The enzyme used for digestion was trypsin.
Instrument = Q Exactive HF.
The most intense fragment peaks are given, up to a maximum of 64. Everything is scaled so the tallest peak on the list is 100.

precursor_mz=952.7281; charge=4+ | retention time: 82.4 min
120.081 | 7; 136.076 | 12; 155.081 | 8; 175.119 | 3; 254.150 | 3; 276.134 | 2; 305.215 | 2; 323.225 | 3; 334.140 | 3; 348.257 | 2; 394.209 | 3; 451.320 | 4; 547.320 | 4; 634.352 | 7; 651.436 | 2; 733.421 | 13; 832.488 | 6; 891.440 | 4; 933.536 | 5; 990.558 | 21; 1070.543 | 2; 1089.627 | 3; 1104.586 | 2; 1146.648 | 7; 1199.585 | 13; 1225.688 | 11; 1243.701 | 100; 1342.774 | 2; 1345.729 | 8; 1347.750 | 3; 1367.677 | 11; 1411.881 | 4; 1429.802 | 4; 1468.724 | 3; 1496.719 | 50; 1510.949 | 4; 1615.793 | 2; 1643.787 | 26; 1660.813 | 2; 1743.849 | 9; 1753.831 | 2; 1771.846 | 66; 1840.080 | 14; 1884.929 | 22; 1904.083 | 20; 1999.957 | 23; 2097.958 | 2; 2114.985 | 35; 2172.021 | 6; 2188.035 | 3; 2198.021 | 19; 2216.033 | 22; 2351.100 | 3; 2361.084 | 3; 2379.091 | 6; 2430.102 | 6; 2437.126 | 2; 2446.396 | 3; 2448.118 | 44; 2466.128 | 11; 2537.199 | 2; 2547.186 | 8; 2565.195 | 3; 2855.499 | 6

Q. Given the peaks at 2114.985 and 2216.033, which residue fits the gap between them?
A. The gap amounts to 101.048; the matching residue is threonine (T) at residue mass 101.048.

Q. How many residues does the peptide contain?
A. It has 32 residues.

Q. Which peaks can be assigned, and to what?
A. 1243.70: y_13, 1771.85: b_12, 1496.72: b_10, 2448.12: b_18-H2O, 2114.99: b_15, 1643.79: b_11, 1999.96: b_14, 2216.03: b_16, 1884.93: b_13, 990.56: y_10, 2198.02: b_16-H2O, 1199.59: b_7, 733.42: y_7, 136.08: Y immonium, 1225.69: y_13-H2O, 1367.68: b_9, 2466.13: b_18, 1743.85: a_12, 2547.19: b_19-H2O, 155.08: PG internal, 120.08: F immonium, 634.35: y_6, 1146.65: y_12, 2379.09: b_17, 832.49: y_8, 933.54: y_9, 547.32: y_5, 1429.80: y_15, 1089.63: y_11, 254.15: VPG internal, 1468.72: a_10, 2351.10: a_17, 2361.08: b_17-H2O, 2565.20: b_19, 175.12: y_1, 2188.04: a_16, 1615.79: a_11, 1342.77: y_14, 276.13: FQ internal, 1753.83: b_12-H2O, 1070.54: b_6, 2537.20: a_19, 2097.96: b_15-NH3, 305.22: whole tag

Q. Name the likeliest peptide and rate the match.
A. (+304.21)-TSYREEEPAEFQIDDTYSVPGVGTVVSGTTLR (high, 99%)

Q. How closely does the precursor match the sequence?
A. The theoretical m/z is 952.7276, which gives an error of +0.6 ppm.